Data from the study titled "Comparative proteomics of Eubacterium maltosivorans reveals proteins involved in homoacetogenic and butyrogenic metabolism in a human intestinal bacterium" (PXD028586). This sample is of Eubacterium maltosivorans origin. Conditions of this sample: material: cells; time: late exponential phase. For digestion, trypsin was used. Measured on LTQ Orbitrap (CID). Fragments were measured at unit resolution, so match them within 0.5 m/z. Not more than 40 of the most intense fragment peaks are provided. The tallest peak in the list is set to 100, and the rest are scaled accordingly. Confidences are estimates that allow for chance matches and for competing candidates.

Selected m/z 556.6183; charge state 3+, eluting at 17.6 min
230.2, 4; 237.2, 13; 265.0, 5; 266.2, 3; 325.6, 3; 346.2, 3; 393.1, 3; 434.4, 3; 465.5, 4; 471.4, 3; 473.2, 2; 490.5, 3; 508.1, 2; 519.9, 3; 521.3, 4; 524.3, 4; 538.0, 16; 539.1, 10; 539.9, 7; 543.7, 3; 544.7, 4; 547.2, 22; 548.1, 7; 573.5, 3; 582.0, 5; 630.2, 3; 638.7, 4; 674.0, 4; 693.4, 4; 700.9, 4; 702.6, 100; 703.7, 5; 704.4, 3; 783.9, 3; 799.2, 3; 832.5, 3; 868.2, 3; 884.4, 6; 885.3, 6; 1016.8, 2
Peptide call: TYGAITATGQEKYHK
Estimated probability: 99%
Alternative assignments: none
Modifications: none
Chemical formula: C74H114N20O24
Calculated mass: 1666.8315 Da
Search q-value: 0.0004
Precursor neutral mass: 1666.833 Da
Explained peaks:
230.2, 4 (unknown); 237.2, 13 (a2+); 265.0, 5 (b2+); 266.2, 3 (unknown); 325.6, 3 (unknown); 346.2, 3 (unknown); 393.1, 3 (b4+); 434.4, 3 (unknown); 465.5, 4 (unknown); 471.4, 3 (unknown); 473.2, 2 (unknown); 490.5, 3 (unknown); 508.1, 2 (unknown); 519.9, 3 (unknown); 521.3, 4 (unknown); 524.3, 4 (unknown); 538.0, 16 (unknown); 539.1, 10 (unknown); 539.9, 7 (unknown); 543.7, 3 (unknown); 544.7, 4 (unknown); 547.2, 22 (b11++); 548.1, 7 (unknown); 573.5, 3 (unknown); 582.0, 5 (y10++); 630.2, 3 (unknown); 638.7, 4 (unknown); 674.0, 4 (y12++); 693.4, 4 (unknown); 700.9, 4 (unknown); 702.6, 100 (y13++); 703.7, 5 (unknown); 704.4, 3 (y5+); 783.9, 3 (y14++); 799.2, 3 (unknown); 832.5, 3 (y6+); 868.2, 3 (unknown); 884.4, 6 (unknown); 885.3, 6 (unknown); 1016.8, 2 (unknown)